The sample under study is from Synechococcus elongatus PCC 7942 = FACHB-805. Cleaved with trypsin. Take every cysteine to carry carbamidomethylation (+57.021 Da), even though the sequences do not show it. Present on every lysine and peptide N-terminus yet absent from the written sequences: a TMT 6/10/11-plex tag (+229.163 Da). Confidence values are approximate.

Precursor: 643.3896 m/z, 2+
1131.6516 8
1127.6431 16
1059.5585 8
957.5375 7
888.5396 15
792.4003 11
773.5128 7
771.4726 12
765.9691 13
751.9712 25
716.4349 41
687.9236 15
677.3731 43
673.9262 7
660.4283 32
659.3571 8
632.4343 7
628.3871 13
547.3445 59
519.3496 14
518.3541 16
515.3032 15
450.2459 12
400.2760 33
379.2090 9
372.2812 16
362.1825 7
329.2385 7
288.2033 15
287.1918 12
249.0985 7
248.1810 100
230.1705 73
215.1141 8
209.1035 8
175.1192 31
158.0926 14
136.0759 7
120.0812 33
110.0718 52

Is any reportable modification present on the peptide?
No, none.

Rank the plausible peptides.
VADLLQEIR (0.99)

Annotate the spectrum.
230.1705 intact tag, 400.2760 b(2), 175.1192 y(1), 372.2812 a(2), 515.3032 b(3), 288.2033 y(2), 158.0926 y(1)-NH3, 628.3871 b(4), 771.4726 y(6), 329.2385 b(1), 957.5375 y(8)

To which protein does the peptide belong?
Tryptophan synthase alpha chain (trpA, Q31R76), residues 192 to 200.

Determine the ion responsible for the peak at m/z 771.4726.
m/z 771.4726 is identified as y(6), representing the last 6 residues (LLQEIR), charge 1+.